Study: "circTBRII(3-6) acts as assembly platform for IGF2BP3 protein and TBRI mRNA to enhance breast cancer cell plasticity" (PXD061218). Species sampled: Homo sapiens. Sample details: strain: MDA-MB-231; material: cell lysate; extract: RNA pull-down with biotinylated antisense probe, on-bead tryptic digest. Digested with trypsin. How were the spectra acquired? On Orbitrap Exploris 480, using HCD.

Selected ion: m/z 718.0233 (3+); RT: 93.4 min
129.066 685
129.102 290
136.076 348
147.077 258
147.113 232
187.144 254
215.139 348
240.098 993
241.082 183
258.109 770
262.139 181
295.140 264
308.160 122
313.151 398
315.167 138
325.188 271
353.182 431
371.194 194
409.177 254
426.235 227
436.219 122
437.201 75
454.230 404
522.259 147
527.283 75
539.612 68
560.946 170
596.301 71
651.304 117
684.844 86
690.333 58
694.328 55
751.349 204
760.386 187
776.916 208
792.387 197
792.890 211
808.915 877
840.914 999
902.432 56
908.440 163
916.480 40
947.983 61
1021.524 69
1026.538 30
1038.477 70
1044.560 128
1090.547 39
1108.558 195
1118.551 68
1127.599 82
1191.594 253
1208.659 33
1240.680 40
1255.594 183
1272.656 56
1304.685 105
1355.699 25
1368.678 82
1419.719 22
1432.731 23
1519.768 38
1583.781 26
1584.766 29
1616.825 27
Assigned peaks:
- 147.113: y1
- 262.139: y2
- 409.177: y3
- 522.259: y4
- 651.304: y5
- 908.440: y7
- 1021.524: y8
- 1108.558: y9
- 1255.594: y10
- 1368.678: y11
- 684.844: y11^2
- 1583.781: y13
- 792.387: y13^2
- 840.914: y14^2
- 947.983: y16^2
- 258.109: b2
- 371.194: b3
- 129.102: y1-H2O
- 1044.560: y9-CH4SO
- 1090.547: y9-H2O
- 1191.594: y10-CH4SO
- 1304.685: y11-CH4SO
- 1432.731: y12-CH4SO
- 1519.768: y13-CH4SO
- 760.386: y13-CH4SO^2
- 1616.825: y14-CH4SO
- 808.915: y14-CH4SO^2
- 240.098: b2-H2O
- 241.082: b2-NH3
- 353.182: b3-H2O
- 454.230: b4-H2O
- 187.144: internal-LT-CO
- 215.139: internal-LT
- 295.140: internal-PSQ-H2O
- 313.151: internal-PSQ
- 426.235: internal-PSQI
- 792.890: y13^2 13C
Candidate: EQLTPSQIM[Oxidation]SLEKEIM[Oxidation]DK (99%)
Modifications: oxidation on M9 and oxidation on M16
Theoretical neutral mass: 2151.0439 Da
Precursor error: +1.9 ppm
Bond coverage: 14 of 17
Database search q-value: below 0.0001
Protein: Transcription factor A, mitochondrial (TFAM, Q00059)
Species: Homo sapiens
Observed mass: 2151.048 Da
Order not shown by the fragments: E1-Q2, S6-Q7, E12-K13